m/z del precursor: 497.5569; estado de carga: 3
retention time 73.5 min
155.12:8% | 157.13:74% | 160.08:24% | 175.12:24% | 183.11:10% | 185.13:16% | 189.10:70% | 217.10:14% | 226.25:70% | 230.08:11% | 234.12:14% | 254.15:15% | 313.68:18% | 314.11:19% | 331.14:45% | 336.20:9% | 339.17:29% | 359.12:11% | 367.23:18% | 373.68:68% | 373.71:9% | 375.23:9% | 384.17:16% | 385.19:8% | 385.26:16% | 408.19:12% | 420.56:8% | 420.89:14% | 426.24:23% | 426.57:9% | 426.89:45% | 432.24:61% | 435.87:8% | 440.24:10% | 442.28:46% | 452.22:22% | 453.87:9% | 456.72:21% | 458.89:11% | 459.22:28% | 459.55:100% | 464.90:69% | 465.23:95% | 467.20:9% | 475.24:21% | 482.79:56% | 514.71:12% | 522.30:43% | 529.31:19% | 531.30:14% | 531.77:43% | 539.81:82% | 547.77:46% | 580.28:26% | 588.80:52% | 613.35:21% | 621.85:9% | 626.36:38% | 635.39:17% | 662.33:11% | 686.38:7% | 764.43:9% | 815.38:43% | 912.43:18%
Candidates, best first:
1. S[Phospho]FNLRS[Phospho]PSGPIR	99%
Modifications: phosphorylation on S1 and phosphorylation on S6; Calculated mass: 1489.6480 Da; Mass error: +0.6 ppm; Explained intensity: 41%; Backbone bonds with an ion: 9 of 11; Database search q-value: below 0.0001; Neutral mass: 1489.649 Da
Peaks accounted for: 175.12 (y(1)+), 217.10 (b(2)-H3PO4+), 313.68 (y(6)++), 331.14 (b(3)-H3PO4+), 384.17 (b(6)-H3PO4++), 385.26 (y(3)+), 426.24 (y(8)-H3PO4++), 442.28 (y(4)+), 464.90 (parent-H3PO4+++), 465.23 (parent-H3PO4+++ M+1), 475.24 (y(8)++), 482.79 (y(9)-H3PO4++), 529.31 (y(5)+), 531.77 (y(9)++), 539.81 (y(10)-H3PO4++), 580.28 (y(10)-NH3++), 588.80 (y(10)++), 613.35 (y(11)-H3PO4++), 626.36 (y(6)+), 662.33 (y(11)++)

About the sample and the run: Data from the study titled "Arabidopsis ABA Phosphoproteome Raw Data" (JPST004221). Organism(s): Arabidopsis thaliana. Sample details: strain: Col-0; genotype: wild type; material: root; treatment: abscisic acid (ABA); dose: 50 µM; time: 0 min; extract: phosphopeptide enrichment (HAMMOC). Enzyme used for proteolysis: trypsin. Mass spectrometer: Q Exactive. Fragmentation method: HCD.